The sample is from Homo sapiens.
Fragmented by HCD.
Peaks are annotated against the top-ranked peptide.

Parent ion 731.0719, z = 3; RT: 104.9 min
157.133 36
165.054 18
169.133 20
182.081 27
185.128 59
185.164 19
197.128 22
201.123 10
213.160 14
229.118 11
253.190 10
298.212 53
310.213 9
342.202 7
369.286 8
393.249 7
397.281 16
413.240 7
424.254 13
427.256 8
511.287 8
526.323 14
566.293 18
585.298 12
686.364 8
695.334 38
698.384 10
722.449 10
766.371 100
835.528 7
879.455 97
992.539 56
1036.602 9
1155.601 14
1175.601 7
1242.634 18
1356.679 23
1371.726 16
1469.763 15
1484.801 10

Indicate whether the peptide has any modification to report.
Nope.

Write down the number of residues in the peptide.
Number of residues: 19.

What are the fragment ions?
182.081 y1 +Y
566.293 y4 +RDL
695.334 y5 +E
766.371 y6 +A
879.455 y7 +L
992.539 y8 +L
1155.601 y9 +Y
1242.634 y10 +S
1356.679 y11 +N
1469.763 y12 +I
185.128 b2 +AL
298.212 b3 +L
397.281 b4 +V
526.323 b5 +E
722.449 b7 +PV
835.528 b8 +I
1036.602 b10 +NS
157.133 a2
369.286 a4
169.133 internal PV-CO
185.164 internal LV-CO
197.128 internal PV
201.123 internal VE-CO
213.160 internal LV
229.118 internal VE
310.213 internal PVI
342.202 internal LVE
424.254 internal PVIN
427.256 internal LLAE
511.287 internal PVINS

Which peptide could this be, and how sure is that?
  ALLVEPVINSYLLAERDLY: confident

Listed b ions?
b2, b3, b4, b5, b7, b8 and b10.